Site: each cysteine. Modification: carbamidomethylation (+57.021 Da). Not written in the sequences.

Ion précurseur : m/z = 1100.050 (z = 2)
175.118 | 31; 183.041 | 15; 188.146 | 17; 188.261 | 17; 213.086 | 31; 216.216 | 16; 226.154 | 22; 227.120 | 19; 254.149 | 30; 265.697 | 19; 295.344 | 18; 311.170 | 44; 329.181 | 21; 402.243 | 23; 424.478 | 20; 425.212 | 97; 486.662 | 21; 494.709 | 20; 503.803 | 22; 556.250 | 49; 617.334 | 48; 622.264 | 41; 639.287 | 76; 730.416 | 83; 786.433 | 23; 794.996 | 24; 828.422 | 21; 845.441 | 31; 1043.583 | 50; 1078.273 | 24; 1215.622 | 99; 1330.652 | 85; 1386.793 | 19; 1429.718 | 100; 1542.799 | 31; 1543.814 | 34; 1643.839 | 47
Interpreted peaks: y1 = 175.118, y3 = 402.243, y5 = 617.334, y6 = 730.416, y7 = 845.441, y9 = 1043.583, y11 = 1215.622, y12 = 1330.652, y13 = 1429.718, y14 = 1542.799, y15 = 1643.839, b3 = 254.149, b4 = 311.170, b5 = 425.212, b6 = 556.250, y7-NH3 = 828.422, b7-H2O = 639.287, a3 = 226.154, int(ITN) = 329.181, y14 M+1 = 1543.814
Assignment: (+26)-AGVGNMTIVDGDVVDITNINR, probability 0.90
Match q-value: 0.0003
Protein: UBA/THIF-type NAD/FAD binding protein (Fjoh_2776, A5FG62)
Residues: 44-64
Species: Flavobacterium johnsoniae
Precursor neutral mass: 2198.085 Da
Order not shown by the fragments: A1-V3, G11-D12, T17-N18, I19-N20

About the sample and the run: The sample is from Flavobacterium johnsoniae UW101. Sample details: strain: UW101; material: soluble fraction; extract: SDS-PAGE gel bands, trypsin digest. Digestion enzyme: trypsin. The mass spectrometer used for acquisition was Orbitrap Fusion Lumos.